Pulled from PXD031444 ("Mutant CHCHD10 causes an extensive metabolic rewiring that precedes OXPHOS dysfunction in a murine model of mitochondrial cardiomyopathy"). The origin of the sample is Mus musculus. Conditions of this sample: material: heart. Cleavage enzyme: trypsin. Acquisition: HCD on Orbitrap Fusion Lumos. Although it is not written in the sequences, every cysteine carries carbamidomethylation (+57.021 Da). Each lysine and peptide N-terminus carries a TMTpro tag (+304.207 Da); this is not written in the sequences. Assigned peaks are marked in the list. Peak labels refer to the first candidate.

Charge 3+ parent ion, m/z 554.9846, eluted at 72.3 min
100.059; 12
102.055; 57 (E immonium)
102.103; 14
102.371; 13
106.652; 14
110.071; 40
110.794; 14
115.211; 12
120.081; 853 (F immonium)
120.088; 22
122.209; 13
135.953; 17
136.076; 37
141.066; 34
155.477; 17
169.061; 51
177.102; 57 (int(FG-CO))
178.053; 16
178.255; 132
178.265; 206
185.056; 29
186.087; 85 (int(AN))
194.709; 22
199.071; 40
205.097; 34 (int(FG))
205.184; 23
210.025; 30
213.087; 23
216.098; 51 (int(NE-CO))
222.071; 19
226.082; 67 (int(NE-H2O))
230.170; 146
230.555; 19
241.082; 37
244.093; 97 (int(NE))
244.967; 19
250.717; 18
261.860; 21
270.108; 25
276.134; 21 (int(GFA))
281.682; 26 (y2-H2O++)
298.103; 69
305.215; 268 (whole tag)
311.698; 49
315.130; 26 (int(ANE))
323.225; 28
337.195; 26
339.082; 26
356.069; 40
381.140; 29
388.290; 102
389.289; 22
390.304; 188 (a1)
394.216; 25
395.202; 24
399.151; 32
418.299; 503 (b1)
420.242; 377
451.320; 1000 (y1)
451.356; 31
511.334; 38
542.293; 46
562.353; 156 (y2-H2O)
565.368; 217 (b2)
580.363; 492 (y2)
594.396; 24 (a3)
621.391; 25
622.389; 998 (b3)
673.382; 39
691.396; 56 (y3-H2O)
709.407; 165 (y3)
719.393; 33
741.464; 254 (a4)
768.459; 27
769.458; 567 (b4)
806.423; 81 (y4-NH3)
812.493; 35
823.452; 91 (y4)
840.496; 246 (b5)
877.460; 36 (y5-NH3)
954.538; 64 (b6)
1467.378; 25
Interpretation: IFGFANEEK (prob. 99%)
Molecular formula: C65[13C]14H121N13[15N]4O21
Intensity explained: 75%
Species: Mus musculus
Residues the ladder does not order: none